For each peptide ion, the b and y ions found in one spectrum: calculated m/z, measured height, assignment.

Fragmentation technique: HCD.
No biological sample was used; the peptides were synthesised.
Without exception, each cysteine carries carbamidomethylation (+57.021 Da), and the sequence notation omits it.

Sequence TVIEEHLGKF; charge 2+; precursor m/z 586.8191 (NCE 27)
166.09	6	y1
201.12	53	b2
294.18	4	y2
314.21	6	b3
351.20	9	y3
443.25	2	b4
464.29	6	y4
486.76	47	y8^2
504.28	4	b9^2
536.30	7	y9^2
572.29	2	b5
601.35	9	y5
709.35	5	b6
730.39	13	y6
822.44	7	b7
859.43	37	y7
879.46	4	b8
972.51	100	y8
1007.55	3	b9
1071.58	2	y9

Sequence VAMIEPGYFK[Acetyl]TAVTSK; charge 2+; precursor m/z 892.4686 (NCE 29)
147.11	4	y1
171.11	19	b2
234.14	6	y2
302.15	48	b3
335.19	13	y3
415.24	13	b4
434.26	4	y4
505.30	7	y5
544.28	8	b5
606.35	15	y6
620.83	38	y11^2
776.45	8	y7
807.42	9	y14^2
861.42	1	b8
923.52	12	y8
1086.58	6	y9
1143.60	7	y10
1240.66	100	y11
1369.70	19	y12
1482.78	2	y13

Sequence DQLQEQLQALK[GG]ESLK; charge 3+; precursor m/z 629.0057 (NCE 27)
147.11	10	y1
244.09	100	b2
260.20	5	y2
347.23	7	y3
357.18	14	b3
359.71	2	y5^2
416.25	7	y6^2
451.77	10	y7^2
476.27	16	y4
485.24	8	b4
515.80	9	y8^2
572.34	12	y9^2
614.28	7	b5
636.37	5	y10^2
700.89	30	y11^2
718.41	36	y5
742.34	19	b6
764.92	41	y12^2
821.46	96	y13^2
831.49	30	y6
855.42	11	b7
885.49	6	y14^2
902.53	51	y7
983.48	2	b8
1030.59	27	y8
1054.52	7	b9
1143.67	11	y9
1167.60	2	b10
1271.73	4	y10
1400.77	5	y11

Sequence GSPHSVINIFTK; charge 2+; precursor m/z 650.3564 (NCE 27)
147.11	9	y1
242.11	1	b3
248.16	15	y2
379.17	13	b4
395.23	11	y3
453.25	2	b9^2
466.20	6	b5
508.31	3	y4
529.80	13	y9^2
565.27	5	b6
577.30	2	b11^2
578.33	100	y10^2
621.85	3	y11^2
678.36	4	b7
735.44	12	y6
792.40	4	b8
834.51	12	y7
905.48	8	b9
921.54	34	y8
1052.55	5	b10
1058.60	16	y9
1153.60	3	b11
1155.65	2	y10

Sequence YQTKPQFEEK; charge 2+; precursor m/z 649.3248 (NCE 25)
147.11	15	y1
276.16	28	y2
292.13	66	b2
393.18	20	b3
405.20	5	y3
503.76	15	y8^2
511.75	2	b8^2
521.27	4	b4
552.27	6	y4
567.79	13	y9^2
576.27	2	b9^2
680.33	2	y5
746.38	2	b6
777.38	100	y6
893.45	4	b7
905.47	19	y7
1006.52	92	y8
1022.49	17	b8
1151.54	10	b9

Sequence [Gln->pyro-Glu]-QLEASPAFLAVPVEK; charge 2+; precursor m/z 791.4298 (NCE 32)
147.11	3	y1
225.12	15	b2
276.16	10	y2
354.17	40	b3
375.22	2	y3
425.20	18	b4
472.28	100	y4
512.24	20	b5
535.82	12	y10^2
571.34	15	y5
579.33	1	y11^2
609.29	2	b6
642.38	17	y6
680.33	7	b7
755.47	16	y7
827.39	3	b8
902.53	14	y8
940.48	1	b9
973.57	6	y9
1011.51	1	b10
1070.62	37	y10
1157.66	5	y11
1228.69	1	y12

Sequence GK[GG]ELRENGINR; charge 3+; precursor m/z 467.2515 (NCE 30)
175.12	2	y1
289.16	3	y2
300.17	3	b2
402.25	2	y3
414.22	1	b6^2
429.73	8	y7^2
459.27	5	y4
471.24	1	b7^2
486.27	30	y8^2
542.29	11	b4
550.79	100	y9^2
573.31	3	y5
671.86	6	y10^2
702.35	3	y6

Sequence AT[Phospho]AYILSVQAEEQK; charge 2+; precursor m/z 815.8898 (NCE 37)
147.11	17	y1
253.06	6	b2
275.17	29	y2
324.10	15	b3
404.21	25	y3
487.16	10	b4
533.26	38	y4
604.29	63	y5
732.35	34	y6
831.42	36	y7
918.45	100	y8
1031.54	93	y9
1144.62	37	y10
1307.68	9	y11

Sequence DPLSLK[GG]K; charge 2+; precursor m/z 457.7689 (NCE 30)
147.11	20	y1
213.09	38	b2
326.17	15	b3
351.73	3	y5^2
389.25	27	y2
400.26	36	y6^2
413.20	5	b4
502.33	24	y3
589.37	100	y4
702.45	48	y5
799.50	3	y6

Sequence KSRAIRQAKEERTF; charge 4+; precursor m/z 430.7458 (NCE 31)
166.09	14	y1
347.22	5	b9^3
405.21	5	y6^2
423.24	18	y3
456.28	64	b8^2
520.33	23	b9^2
531.29	100	y13^3
552.28	50	y4
674.87	5	y11^2
681.32	50	y5

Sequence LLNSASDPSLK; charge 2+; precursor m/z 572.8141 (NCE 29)
147.11	4	y1
227.18	40	b2
260.20	2	y2
341.22	10	b3
347.23	1	y3
402.71	1	y8^2
428.25	3	b4
444.28	66	y4
459.73	4	y9^2
499.29	2	b5
516.27	3	y10^2
559.31	6	y5
646.34	27	y6
701.35	2	b7
717.38	27	y7
804.41	35	y8
918.45	100	y9
1031.54	8	y10

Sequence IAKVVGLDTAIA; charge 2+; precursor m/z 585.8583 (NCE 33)
185.13	39	b2
203.14	100	y2
274.18	4	y3
313.22	15	b3
398.75	19	b8^2
412.29	35	b4
449.27	63	b9^2
484.79	9	b10^2
511.36	34	b5
568.38	15	b6
681.47	24	b7
759.42	2	y8
796.49	24	b8
897.54	24	b9
968.58	89	b10
986.59	3	y10
1081.66	1	b11